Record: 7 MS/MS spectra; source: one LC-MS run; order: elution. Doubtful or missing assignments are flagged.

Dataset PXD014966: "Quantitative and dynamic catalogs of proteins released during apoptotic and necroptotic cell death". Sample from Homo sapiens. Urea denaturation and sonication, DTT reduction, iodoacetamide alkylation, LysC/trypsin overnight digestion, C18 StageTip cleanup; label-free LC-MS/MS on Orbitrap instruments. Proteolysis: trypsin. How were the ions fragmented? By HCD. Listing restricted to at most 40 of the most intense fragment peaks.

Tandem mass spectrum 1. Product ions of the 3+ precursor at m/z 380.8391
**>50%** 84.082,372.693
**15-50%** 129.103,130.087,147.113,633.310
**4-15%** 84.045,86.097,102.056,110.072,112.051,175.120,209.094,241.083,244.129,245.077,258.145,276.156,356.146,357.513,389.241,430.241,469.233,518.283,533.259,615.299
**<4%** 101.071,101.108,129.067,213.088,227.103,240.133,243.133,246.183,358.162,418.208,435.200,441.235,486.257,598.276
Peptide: RYDSNSGGER
Chance of being right: 0.70
Fragment assignments: 84.05: imm(E-H2O), 102.06: imm(E), 175.12: y(1)+, 209.09: b(3)-H2O++, 418.21: y(4)+, 435.20: b(3)+

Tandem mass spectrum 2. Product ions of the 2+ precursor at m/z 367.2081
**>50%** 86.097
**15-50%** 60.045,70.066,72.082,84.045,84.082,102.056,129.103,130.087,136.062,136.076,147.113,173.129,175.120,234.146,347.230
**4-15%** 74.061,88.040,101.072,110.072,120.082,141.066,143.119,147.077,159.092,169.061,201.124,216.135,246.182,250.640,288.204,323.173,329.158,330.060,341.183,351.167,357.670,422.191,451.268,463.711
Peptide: EGSLLSK
Chance of being right: 0.85
Fragment assignments: 60.05: imm(S), 84.05: imm(E-H2O), 84.08: imm(K-NH3), 86.10: imm(L/I), 102.06: a(1)+, 129.10: y(1)-H2O+, 130.09: y(1)-NH3+, 147.11: y(1)+, 169.06: b(2)-H2O+, 173.13: internal SL-CO, 201.12: internal SL, 216.14: y(2)-H2O+, 234.15: y(2)+, 347.23: y(3)+

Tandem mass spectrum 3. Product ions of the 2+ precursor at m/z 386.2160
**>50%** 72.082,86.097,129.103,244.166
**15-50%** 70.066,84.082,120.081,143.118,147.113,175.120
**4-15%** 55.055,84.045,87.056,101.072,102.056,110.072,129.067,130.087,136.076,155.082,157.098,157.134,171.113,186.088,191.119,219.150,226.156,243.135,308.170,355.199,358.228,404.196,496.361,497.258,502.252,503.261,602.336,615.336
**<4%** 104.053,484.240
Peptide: GVIEEPK
Chance of being right: 0.95
Fragment assignments: 70.07: imm(P), 72.08: imm(V), 84.05: imm(E-H2O), 84.08: imm(K-NH3), 86.10: imm(L/I), 102.06: imm(E), 129.10: a(2)+, 130.09: y(1)-NH3+, 147.11: y(1)+, 157.10: b(2)+, 226.16: y(2)-H2O+, 243.14: internal IE, 244.17: y(2)+, 308.17: y(5)++, 355.20: y(3)-H2O+, 484.24: y(4)-H2O+, 502.25: y(4)+, 615.34: y(5)+

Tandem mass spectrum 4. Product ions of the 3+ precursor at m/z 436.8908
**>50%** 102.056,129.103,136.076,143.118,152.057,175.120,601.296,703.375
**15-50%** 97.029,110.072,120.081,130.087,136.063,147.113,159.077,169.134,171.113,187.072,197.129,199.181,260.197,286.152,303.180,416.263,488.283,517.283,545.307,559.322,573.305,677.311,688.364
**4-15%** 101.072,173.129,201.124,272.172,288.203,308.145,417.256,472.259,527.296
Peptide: IRDSEYEIQR
Chance of being right: 0.99
Fragment assignments: 101.07: imm(Q), 102.06: imm(E), 136.08: imm(Y), 175.12: y(1)+, 286.15: y(2)-NH3+, 303.18: y(2)+, 416.26: y(3)+, 527.30: y(4)-H2O+, 545.31: y(4)+, 573.31: a(5)+, 601.30: b(5)+

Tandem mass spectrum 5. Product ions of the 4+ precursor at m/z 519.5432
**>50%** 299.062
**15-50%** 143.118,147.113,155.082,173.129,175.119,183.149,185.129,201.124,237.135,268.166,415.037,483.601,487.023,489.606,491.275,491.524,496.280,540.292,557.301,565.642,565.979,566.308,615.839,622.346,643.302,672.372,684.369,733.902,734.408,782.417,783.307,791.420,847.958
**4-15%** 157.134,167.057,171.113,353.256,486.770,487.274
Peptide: LPGLIDVHVHLREPGGTHK
Chance of being right: 0.99
Fragment assignments: 147.11: y(1)+, 183.15: a(2)+, 268.17: b(3)+, 489.61: y(13)+++, 491.28: y(18)++++, 491.52: y(18)++++ iso1, 496.28: internal PGLID, 557.30: y(10)-H2O++, 565.64: y(15)+++, 565.98: y(15)+++ iso1, 566.31: y(10)++, 615.84: y(11)++, 622.35: y(17)+++, 684.37: y(12)++, 733.90: y(13)++, 734.41: y(13)++ iso1, 782.42: y(14)-H2O++, 791.42: y(14)++, 847.96: y(15)++

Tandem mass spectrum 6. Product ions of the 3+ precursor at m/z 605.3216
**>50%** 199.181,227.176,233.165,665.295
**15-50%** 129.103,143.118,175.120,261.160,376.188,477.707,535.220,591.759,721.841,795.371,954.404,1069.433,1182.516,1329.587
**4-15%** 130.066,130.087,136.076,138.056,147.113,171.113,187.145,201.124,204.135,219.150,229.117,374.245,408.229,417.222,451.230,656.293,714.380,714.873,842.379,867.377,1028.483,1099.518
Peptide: LIIDFLASVHNTDNNK
Chance of being right: 0.90
Fragment assignments: 129.10: y(1)-H2O+, 130.09: y(1)-NH3+, 147.11: y(1)+, 199.18: a(2)+, 227.18: b(2)+, 261.16: y(2)+, 376.19: internal IDF, 842.38: y(7)+, 1028.48: y(9)+, 1099.52: y(10)+

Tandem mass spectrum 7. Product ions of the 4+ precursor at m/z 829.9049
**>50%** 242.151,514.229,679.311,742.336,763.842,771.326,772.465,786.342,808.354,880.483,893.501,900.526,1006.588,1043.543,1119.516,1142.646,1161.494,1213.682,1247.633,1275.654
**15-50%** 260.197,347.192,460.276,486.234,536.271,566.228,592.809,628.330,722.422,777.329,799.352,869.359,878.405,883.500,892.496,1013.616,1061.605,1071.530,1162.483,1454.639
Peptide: AFM[Oxidation]EALQAGADISM[Oxidation]IGQFGVGFYSAYLVAEK
Chance of being right: 0.90
Fragment assignments: 347.19: y(3)+, 566.23: b(5)+, 679.31: b(6)+, 878.41: b(8)+, 880.48: y(8)+, 1043.54: y(9)+, 1247.63: y(11)+